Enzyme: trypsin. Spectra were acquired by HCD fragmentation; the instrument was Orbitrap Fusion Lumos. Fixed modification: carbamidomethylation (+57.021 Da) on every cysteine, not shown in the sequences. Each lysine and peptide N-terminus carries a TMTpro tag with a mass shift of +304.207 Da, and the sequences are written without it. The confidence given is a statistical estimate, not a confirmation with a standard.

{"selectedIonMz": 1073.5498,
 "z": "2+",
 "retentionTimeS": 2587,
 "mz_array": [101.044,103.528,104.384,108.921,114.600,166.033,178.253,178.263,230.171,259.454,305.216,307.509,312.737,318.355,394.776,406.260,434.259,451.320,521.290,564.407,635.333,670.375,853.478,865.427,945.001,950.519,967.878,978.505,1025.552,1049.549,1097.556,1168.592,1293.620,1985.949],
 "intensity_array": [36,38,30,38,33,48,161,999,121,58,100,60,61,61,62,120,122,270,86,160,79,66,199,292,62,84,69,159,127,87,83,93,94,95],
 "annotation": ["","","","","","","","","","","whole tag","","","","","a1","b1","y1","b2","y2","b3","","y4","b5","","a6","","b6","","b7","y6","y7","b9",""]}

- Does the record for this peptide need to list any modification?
  No modifications to list.

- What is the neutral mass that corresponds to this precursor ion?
  2145.085 Da. Working: subtract the proton mass 1.00728 from the m/z, then multiply by 2.

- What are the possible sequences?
  ESNTELAEDCEIK 99%

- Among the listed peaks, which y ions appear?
  y1, y2, y4, y6 and y7.

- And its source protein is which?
  Kininogen-1 (Kng1, O08677), residues 330 to 342.